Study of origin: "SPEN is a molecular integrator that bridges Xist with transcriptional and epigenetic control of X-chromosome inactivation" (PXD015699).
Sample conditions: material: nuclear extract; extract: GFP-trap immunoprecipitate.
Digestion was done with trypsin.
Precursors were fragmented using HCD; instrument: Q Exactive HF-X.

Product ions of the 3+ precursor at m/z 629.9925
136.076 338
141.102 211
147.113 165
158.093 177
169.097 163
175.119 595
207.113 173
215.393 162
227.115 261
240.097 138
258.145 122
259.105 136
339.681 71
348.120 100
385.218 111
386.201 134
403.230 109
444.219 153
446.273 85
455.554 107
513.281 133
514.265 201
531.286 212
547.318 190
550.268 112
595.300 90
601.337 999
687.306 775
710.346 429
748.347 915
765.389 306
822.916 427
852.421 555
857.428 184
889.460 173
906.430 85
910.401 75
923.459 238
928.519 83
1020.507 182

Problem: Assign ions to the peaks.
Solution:
601.34	y(10) 2+
687.31	b(6)
175.12	y(1)
822.92	y(14) 2+
227.12	b(2)-NH3
547.32	y(5)
857.43	b(15) 2+
158.09	b(3) 2+
444.22	b(4)
550.27	b(9) 2+
446.27	y(4)
928.52	y(8)-NH3

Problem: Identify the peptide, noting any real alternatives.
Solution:
#1 SRAEQDQQRLETLSAR: high, 99%

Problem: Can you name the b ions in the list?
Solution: b3, b4, b6, b9 and b15.

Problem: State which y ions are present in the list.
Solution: y1, y4, y5, y10 and y14.

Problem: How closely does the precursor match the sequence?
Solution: theoretical_mz=629.9926; error=-0.1 ppm.